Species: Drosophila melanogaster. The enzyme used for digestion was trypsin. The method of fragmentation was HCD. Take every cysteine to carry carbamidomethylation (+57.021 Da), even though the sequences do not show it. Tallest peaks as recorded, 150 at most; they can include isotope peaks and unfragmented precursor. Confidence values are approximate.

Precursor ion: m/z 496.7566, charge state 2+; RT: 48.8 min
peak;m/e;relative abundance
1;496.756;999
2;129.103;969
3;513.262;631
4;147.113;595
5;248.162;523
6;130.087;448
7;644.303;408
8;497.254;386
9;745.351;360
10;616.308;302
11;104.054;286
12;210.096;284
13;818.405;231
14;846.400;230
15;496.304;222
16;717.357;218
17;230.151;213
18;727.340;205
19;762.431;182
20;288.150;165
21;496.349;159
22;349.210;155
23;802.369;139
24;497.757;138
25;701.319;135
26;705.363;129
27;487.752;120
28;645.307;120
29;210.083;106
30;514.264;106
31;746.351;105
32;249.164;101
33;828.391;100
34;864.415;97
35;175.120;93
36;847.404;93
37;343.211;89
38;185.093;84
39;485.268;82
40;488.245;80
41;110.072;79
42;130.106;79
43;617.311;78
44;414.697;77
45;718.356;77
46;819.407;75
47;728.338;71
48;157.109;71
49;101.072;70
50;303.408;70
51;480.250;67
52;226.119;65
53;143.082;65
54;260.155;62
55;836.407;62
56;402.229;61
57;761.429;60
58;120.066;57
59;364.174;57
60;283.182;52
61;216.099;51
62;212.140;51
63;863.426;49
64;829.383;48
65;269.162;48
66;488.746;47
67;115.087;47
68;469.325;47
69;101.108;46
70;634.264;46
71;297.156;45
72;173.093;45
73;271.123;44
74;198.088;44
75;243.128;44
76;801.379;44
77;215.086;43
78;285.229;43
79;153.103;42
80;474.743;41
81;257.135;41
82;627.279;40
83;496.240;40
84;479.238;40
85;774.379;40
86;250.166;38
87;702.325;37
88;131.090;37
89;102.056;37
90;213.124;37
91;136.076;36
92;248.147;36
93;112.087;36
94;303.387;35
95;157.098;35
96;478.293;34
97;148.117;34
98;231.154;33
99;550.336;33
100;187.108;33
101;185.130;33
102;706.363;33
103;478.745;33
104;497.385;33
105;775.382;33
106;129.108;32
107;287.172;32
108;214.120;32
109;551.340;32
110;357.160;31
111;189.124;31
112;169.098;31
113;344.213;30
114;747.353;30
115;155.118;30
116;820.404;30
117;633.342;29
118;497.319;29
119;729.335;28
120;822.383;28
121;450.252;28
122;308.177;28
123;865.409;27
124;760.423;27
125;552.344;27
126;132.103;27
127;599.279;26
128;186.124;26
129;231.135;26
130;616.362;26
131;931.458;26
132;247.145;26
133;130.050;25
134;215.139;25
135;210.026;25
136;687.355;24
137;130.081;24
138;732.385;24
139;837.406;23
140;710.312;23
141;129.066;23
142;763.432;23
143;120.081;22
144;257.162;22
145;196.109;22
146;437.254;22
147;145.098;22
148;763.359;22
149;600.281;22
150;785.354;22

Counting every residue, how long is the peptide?
It contains 8 residues.

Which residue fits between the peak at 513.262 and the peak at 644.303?
A residue mass of 131.040, that of methionine (M), matches the observed gap of 131.041.

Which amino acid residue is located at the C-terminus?
K, lysine.

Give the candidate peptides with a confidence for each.
RMPQMTTK (high)

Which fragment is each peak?
147.11 [y1+]; 248.16 [y2+]; 349.21 [y3+]; 480.25 [y4+]; 705.36 [y6+]; 836.41 [y7+]; 288.15 [b2+]; 513.26 [b4+]; 257.14 [b4++]; 644.30 [b5+]; 745.35 [b6+]; 846.40 [b7+]; 129.10 [y1-H2O+]; 130.09 [y1-NH3+]; 230.15 [y2-H2O+]; 231.14 [y2-NH3+]; 687.36 [y6-H2O+]; 271.12 [b2-NH3+]; 627.28 [b5-NH3+]; 727.34 [b6-H2O+]; 364.17 [b6-H2O++]; 828.39 [b7-H2O+]; 414.70 [b7-H2O++]; 260.16 [a2+]; 485.27 [a4+]; 616.31 [a5+]; 717.36 [a6+]; 818.41 [a7+]; 487.75 [p-H2O++]; 488.25 [p-NH3++]; 496.76 [p++]; 226.12 [internal PQ]; 357.16 [internal MPQ]; 101.07 [Q immonium]; 101.11 [K immonium]; 104.05 [M immonium]; 112.09 [R-NH3 immonium]; 131.09 [y1-NH3+ 13C]; 148.12 [y1+ 13C]; 231.15 [y2-H2O+ 13C]; 249.16 [y2+ 13C]; 250.17 [y2+ 13C2]; 488.75 [p-NH3++ 13C]; 497.25 [p++ 13C]; 497.76 [p++ 13C2]; 514.26 [b4+ 13C]; 617.31 [a5+ 13C]; 645.31 [b5+ 13C]; 706.36 [y6+ 13C]; 718.36 [a6+ 13C]; 728.34 [b6-H2O+ 13C]; 729.34 [b6-H2O+ 13C2]; 746.35 [b6+ 13C]; 747.35 [b6+ 13C2]; 819.41 [a7+ 13C]; 820.40 [a7+ 13C2]; 837.41 [y7+ 13C]; 847.40 [b7+ 13C]

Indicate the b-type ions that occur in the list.
b2, b4, b5, b6 and b7.

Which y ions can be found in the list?
y1, y2, y3, y4, y6 and y7.

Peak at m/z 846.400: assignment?
Peak at m/z 846.400, assigned b7+: the first 7 residues (RMPQMTT), charge 1+.